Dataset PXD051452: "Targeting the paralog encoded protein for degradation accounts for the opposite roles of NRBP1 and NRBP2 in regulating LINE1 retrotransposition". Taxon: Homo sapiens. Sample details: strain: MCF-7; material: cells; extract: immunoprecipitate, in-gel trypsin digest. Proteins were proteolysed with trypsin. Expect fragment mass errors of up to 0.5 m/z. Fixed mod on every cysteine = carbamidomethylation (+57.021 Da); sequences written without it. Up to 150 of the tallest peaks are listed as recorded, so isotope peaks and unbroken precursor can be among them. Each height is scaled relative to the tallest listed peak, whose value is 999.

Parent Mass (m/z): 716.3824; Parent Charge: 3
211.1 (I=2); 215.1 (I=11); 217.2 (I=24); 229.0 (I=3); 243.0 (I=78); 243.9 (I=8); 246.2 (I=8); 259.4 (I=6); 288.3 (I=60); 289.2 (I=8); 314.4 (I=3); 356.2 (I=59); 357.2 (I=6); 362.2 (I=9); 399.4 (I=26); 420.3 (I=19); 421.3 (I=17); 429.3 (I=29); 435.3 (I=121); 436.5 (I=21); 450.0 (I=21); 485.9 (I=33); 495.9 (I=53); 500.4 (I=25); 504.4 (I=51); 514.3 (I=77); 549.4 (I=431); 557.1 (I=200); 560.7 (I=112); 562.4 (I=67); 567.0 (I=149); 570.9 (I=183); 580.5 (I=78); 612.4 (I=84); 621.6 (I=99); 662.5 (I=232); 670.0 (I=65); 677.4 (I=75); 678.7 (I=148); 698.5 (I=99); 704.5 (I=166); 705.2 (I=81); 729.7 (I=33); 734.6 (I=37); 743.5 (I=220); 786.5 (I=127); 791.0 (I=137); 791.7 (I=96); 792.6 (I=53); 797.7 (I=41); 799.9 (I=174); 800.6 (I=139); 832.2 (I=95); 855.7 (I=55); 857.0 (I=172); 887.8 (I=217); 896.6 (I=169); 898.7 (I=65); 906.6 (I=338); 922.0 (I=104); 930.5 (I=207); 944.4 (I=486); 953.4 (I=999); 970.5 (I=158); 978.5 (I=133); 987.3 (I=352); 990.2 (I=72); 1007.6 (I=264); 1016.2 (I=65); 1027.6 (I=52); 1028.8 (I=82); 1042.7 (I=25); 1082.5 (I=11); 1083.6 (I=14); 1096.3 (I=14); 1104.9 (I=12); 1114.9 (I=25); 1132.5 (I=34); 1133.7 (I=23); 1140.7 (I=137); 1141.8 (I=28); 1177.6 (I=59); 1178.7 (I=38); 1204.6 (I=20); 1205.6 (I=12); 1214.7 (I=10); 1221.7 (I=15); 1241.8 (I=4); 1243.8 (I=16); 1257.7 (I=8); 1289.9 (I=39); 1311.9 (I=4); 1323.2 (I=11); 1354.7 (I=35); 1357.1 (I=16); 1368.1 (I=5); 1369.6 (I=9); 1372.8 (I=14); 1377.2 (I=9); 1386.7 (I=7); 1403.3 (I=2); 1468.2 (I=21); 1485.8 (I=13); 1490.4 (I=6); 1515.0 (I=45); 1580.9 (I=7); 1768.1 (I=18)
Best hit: VE(+14.02)LESRLEGLTDEINFLR
Estimated confidence: 0.90
Modifications: methylation on E2
Elemental formula: C94H155N25O32
Calculated mass: 2146.1270 Da
Precursor mass error: -0.8 ppm
Protein: Keratin, type II cytoskeletal 8 (KRT8, P05787)
Protein positions: 208-225
Protein's organism: Homo sapiens
Order not fixed by the main ion series: V1-E2, S5-E8
Ion assignments: 288.3 y2; 356.2 b3; 357.2 b3 isotope; 435.3 y3; 436.5 y3 isotope; 485.9 b8++; 504.4 y8++; 514.3 b9++; 549.4 y4; 560.7 y9++; 570.9 b10++; 580.5 y10-H2O++; 612.4 b11-H2O++; 621.6 b11++; 662.5 y5; 670.0 b12-H2O++; 678.7 b12++; 734.6 b13-H2O++; 743.5 b13++; 791.0 b14-H2O++; 799.9 b14++; 832.2 y14++; 857.0 b15++; 896.6 y15++; 906.6 y7; 930.5 b16++; 944.4 y16-H2O++ or y16-NH3++; 953.4 y16++; 970.5 b8; 978.5 b17-H2O++ or b17-NH3++; 987.3 b17++; 1007.6 y8; 1027.6 b9; 1140.7 b10; 1141.8 b10 isotope; 1177.6 y10; 1178.7 y10 isotope; 1485.8 b13